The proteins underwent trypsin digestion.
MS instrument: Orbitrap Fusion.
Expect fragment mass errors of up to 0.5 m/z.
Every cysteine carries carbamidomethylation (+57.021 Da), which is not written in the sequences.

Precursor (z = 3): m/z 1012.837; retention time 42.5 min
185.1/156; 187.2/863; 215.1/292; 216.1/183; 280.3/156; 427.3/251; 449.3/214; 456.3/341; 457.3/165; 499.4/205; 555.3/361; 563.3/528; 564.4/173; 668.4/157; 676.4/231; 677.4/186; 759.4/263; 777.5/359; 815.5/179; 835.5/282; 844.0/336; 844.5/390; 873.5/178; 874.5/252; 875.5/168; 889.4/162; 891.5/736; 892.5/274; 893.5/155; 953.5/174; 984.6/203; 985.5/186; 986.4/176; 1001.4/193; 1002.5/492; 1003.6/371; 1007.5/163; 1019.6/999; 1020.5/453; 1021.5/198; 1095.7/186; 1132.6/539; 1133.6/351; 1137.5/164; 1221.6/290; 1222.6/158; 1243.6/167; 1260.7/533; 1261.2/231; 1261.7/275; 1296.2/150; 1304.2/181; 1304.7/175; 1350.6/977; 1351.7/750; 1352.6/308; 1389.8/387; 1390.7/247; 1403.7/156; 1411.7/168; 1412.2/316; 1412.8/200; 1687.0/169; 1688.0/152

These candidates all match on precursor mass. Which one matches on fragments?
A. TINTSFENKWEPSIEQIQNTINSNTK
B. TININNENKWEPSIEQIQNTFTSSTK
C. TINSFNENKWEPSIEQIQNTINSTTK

Answer A: TINTSFENKWEPSIEQIQNTINSNTK. Count the b and y ions that match: 18 for A, 6 for B and 5 for C.

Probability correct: 0.99
Fragment ions: 187.2 = a2, 215.1 = b2, 449.3 = y4, 499.4 = b5-H2O, 563.3 = y5, 564.4 = y5 isotope, 676.4 = y6, 777.5 = y7, 815.5 = b14-H2O++, 844.0 = y15++, 873.5 = y8-H2O, 874.5 = y8-NH3, 875.5 = y8-NH3 isotope, 889.4 = b8-H2O or b15++, 891.5 = y8, 892.5 = y8 isotope, 1019.6 = y9, 1020.5 = y9 isotope, 1132.6 = y10, 1133.6 = y10 isotope, 1221.6 = b10, 1222.6 = b10 isotope, 1243.6 = y11-NH3, 1260.7 = y11, 1304.2 = y22++, 1350.6 = b11, 1351.7 = b11 isotope, 1389.8 = y12, 1390.7 = y12 isotope, 1411.7 = y24++, 1687.0 = y15, 1688.0 = y15 isotope